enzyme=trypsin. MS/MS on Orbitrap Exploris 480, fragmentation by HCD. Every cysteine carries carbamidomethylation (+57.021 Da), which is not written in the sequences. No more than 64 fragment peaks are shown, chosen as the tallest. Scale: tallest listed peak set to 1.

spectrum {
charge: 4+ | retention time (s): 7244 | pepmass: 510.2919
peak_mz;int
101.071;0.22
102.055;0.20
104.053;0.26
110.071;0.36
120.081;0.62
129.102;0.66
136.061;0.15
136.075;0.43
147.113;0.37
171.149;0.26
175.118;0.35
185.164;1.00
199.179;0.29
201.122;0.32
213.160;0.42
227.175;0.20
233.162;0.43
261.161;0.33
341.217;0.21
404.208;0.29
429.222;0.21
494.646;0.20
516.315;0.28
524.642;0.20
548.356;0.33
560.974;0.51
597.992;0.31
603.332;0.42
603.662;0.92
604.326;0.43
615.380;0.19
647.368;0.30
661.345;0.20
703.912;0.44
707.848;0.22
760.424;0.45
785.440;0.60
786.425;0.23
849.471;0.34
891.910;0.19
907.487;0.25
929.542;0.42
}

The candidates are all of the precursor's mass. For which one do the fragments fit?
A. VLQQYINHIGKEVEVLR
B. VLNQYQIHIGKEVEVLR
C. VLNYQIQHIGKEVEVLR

VLQQYINHIGKEVEVLR, listed as A. Matched b and y ions per candidate: 10 for A, 5 for B and 5 for C.

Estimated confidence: 0.99
Assigned peaks: 101.071 (Imm-Q); 102.055 (Imm-E); 110.071 (Imm-H); 136.075 (Imm-Y); 175.118 (y1); 185.164 (a2); 213.160 (b2); 341.217 (b3); 516.315 (y4); 615.380 (y5); 647.368 (y11++); 703.912 (y12++); 785.440 (y13++); 849.471 (y14++); 929.542 (y8)